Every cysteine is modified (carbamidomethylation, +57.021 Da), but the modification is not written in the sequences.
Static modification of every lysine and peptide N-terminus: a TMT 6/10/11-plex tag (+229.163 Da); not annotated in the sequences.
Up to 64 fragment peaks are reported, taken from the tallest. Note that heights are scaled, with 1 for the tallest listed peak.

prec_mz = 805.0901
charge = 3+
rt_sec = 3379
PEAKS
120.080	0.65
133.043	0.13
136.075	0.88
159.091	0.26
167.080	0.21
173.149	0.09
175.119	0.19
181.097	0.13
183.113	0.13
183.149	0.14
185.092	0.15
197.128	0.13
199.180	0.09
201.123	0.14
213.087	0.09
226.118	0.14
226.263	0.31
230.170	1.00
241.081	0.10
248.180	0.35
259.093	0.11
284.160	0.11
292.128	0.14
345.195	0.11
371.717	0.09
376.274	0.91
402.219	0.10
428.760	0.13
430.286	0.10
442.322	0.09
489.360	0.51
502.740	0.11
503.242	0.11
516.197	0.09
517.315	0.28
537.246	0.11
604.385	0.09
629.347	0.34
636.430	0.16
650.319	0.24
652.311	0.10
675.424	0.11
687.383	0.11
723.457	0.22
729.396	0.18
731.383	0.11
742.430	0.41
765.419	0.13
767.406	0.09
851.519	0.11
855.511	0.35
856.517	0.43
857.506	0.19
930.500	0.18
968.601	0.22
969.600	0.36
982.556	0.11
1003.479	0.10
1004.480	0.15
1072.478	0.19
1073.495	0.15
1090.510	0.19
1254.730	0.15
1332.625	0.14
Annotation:
immonium F: 120.080
immonium C(cam): 133.043
cleaved tag: 230.170
y1: 376.274
b2: 430.286
y2: 489.360
b3: 517.315
y3: 636.430
y4: 723.457
b5: 729.396
y5: 851.519
y6: 982.556
b8: 1003.479
b9-H2O: 1072.478
b9: 1090.510
b11: 1332.625
Sequence: SLSPDCGGSIEVMQSFLK (0.99)
PTMs: only the fixed ones
Theoretical neutral mass: 2412.2435 Da
Share of listed intensity explained: 36%
Bond coverage: 12 of 17
Organism: Homo sapiens
Measured neutral mass: 2412.248 Da
Order taken from the database: S1-L2, P4-D5, C6-G8, I10-E11

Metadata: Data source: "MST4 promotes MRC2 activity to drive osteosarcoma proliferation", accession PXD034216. The biological source of the sample is Homo sapiens. The protease here was trypsin. For these measurements the instrument was Orbitrap Fusion and fragmentation was done by HCD.